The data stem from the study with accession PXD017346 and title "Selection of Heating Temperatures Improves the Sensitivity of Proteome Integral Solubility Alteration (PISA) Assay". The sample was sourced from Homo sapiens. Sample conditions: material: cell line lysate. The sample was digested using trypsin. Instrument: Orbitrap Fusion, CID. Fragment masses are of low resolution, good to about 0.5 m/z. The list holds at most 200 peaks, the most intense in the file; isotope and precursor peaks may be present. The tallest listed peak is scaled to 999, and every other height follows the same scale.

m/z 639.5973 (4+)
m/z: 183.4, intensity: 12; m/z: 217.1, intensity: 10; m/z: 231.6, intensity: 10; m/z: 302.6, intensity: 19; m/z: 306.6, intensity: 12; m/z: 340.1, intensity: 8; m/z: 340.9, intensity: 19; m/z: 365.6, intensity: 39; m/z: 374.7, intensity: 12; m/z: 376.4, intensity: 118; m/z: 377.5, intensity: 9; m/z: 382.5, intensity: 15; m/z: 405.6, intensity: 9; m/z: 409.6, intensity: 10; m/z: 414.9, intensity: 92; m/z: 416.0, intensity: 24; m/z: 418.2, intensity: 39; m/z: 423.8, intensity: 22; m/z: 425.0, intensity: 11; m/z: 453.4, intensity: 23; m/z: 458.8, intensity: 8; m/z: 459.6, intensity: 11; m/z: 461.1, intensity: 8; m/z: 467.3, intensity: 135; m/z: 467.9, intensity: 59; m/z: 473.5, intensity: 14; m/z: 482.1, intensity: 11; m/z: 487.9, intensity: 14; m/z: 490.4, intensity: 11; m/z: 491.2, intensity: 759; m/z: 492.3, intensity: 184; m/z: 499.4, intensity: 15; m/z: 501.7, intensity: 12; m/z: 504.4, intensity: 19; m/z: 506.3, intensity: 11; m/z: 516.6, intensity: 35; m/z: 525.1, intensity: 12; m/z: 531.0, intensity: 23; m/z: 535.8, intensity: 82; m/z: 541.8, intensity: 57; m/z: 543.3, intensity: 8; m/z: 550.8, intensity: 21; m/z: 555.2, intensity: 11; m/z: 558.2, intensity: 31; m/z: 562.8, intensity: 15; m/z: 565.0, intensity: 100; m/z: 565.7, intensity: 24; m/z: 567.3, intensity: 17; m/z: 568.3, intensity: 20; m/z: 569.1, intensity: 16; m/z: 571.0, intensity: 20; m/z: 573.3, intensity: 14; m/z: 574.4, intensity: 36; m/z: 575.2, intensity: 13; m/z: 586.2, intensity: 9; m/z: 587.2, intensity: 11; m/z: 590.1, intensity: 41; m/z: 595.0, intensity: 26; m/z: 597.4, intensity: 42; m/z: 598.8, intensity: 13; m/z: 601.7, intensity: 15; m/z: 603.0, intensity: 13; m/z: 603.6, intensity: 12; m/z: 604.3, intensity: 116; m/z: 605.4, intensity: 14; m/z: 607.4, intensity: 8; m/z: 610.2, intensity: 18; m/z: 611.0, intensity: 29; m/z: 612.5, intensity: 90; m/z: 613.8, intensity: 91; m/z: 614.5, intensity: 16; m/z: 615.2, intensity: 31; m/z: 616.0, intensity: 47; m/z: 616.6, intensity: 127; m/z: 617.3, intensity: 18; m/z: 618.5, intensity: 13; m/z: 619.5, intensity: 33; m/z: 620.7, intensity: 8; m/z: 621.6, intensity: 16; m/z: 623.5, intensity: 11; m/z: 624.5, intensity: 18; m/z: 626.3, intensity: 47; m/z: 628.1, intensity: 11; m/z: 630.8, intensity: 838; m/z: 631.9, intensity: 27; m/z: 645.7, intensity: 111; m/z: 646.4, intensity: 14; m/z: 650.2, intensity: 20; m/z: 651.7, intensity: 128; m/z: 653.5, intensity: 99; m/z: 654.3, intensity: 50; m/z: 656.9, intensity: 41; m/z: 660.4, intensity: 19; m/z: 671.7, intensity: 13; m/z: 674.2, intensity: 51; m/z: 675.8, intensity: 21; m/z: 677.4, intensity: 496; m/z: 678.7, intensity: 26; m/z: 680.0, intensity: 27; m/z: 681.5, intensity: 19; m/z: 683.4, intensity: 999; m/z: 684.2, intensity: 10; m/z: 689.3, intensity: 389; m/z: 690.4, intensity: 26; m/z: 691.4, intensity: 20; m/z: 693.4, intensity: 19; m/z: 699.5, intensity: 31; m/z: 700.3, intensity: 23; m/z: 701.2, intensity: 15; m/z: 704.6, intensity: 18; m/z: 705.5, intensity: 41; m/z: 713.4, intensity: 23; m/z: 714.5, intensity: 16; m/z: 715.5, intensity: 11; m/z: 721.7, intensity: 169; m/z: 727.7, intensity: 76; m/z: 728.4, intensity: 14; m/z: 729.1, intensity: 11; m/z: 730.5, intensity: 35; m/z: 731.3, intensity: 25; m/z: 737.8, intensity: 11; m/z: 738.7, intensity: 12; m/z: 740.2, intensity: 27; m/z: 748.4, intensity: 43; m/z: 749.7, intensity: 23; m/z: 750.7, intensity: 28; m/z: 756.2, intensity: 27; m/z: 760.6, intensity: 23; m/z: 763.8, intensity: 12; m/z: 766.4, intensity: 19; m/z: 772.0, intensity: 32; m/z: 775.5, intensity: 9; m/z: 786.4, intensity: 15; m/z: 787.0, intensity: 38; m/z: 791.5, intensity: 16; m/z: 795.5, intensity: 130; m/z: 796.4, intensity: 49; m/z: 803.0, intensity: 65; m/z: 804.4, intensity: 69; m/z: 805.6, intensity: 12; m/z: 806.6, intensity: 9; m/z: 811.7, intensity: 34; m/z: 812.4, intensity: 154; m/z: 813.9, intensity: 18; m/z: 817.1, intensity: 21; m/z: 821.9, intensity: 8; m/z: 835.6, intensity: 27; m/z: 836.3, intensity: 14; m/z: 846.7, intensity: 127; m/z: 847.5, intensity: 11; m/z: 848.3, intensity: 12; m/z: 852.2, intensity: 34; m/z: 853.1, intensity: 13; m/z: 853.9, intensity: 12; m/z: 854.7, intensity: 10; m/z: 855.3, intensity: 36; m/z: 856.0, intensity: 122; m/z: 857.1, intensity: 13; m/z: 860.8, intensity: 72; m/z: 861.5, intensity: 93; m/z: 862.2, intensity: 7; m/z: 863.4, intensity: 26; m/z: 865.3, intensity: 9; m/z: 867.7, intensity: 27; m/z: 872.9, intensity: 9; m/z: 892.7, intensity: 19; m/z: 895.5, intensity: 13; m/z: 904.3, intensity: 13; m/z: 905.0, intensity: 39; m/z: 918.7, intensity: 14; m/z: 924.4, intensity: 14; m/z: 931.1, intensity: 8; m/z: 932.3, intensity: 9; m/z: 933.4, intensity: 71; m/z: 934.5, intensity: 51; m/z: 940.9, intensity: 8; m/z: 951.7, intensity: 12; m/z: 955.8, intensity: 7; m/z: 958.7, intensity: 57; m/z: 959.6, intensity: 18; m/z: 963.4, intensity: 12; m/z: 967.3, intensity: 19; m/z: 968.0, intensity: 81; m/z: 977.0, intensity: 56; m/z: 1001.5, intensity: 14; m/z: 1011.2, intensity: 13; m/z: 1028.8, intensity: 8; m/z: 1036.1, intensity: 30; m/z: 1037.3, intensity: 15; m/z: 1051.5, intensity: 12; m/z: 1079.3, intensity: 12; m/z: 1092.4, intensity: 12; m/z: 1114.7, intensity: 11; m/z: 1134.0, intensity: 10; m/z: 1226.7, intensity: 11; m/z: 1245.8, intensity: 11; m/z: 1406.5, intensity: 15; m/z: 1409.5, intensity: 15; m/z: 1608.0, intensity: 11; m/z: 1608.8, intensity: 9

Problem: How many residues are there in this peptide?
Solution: It has 20 residues.

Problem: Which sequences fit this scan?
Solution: (tmt)-VVALSM(ox)SPVDDTFISGSLDK(tmt) (99%)

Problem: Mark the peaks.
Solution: 376.4: y1+, 377.5: y1+ isotope, 467.3: b7++, 491.2: y2+, 492.3: y2+ isotope, 604.3: y3+, 605.4: y3+ isotope, 612.5: b4+, 613.8: b10-H2O++, 699.5: b5+, 730.5: y5-H2O+, 748.4: y5+, 795.5: b13-H2O++, 804.4: b13++, 812.4: y13++, 835.6: y6+, 846.7: b6+ or y14-H2O++

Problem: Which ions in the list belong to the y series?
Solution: y1, y2, y3, y5, y6 and y13.

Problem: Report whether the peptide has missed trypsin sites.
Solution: None were missed.